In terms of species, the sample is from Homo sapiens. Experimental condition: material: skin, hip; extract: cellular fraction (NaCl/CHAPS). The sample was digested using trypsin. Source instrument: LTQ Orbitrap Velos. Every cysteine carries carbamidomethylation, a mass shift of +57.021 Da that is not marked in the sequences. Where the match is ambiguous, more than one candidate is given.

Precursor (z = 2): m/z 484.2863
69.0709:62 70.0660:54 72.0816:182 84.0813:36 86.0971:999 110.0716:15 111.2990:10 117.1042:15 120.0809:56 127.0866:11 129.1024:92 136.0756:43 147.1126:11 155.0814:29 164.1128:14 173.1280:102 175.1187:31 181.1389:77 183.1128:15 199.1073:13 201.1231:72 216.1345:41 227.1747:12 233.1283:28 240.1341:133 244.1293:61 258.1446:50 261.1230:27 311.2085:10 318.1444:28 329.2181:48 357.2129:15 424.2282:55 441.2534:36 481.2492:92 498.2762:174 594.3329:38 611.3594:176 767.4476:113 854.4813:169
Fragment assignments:
- y1, 181.1389
- y3, 441.2534
- y4, 498.2762
- y5, 611.3594
- y7, 767.4476
- y8, 854.4813
- b2, 201.1231
- b3, 258.1446
- b4, 357.2129
- y1-17, 164.1128
- y3-17, 424.2282
- y4-17, 481.2492
- y5-17, 594.3329
- b2-18, 183.1128
- b3-18, 240.1341
- a2, 173.1280
- a4, 329.2181
- internal GP-28, 127.0866
- internal GP, 155.0814
- internal PY-28, 233.1283
- internal SGV, 244.1293
- internal PY, 261.1230
- internal GPY, 318.1444
- imm P, 70.0660
- imm V, 72.0816
- imm L/I, 86.0971
- imm Y, 136.0756
Rank 1: ISGVIGPYR[+6.0201] - 99%
Molecular formula: C38[13C]6H72N12O12; Matched intensity: 88%; Cleavages seen: 7 of 8; Measured neutral mass: 966.558 Da; Stretches of unproven order: P7-Y8